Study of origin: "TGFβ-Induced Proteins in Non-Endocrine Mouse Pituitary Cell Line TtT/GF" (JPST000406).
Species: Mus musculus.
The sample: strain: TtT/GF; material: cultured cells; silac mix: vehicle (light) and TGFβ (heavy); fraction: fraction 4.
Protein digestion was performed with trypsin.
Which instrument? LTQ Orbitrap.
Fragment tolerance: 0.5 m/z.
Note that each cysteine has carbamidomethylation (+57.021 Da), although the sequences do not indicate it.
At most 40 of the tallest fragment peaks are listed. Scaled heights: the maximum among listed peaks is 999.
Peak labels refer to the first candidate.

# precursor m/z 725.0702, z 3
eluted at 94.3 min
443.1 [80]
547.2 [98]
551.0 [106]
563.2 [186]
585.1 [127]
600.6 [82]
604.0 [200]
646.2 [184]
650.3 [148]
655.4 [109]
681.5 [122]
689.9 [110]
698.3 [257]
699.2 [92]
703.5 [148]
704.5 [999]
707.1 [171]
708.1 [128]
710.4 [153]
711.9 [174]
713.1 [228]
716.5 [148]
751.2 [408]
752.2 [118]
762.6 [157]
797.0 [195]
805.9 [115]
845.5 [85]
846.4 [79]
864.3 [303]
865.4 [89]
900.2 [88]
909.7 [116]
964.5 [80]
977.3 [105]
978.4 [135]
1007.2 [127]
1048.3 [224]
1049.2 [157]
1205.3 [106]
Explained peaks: y5 at 563.2, y11^2 at 604.0, y6 at 650.3, b12^2 at 655.4, y13^2 at 703.5, b13^2 at 711.9, y7 at 751.2, y7+i at 752.2, b14^2 at 762.6, b15-18^2 at 797.0, b15^2 at 805.9, b16-18^2 at 845.5, y8 at 864.3, y8+i at 865.4, y17^2 at 909.7, y9 at 977.3
Hits: {"NLQVALEQAQTILTSPEVGR(+6.02)": "90%"}
PTMs: a heavy SILAC label on R20 | Calculated monoisotopic mass: 2172.1846 Da | Bond coverage: 8 of 19 | Protein match: Nesprin-1 (Syne1, Q6ZWR6) | Protein positions: 5641-5660 | Species: Mus musculus | Observed mass: 2172.189 Da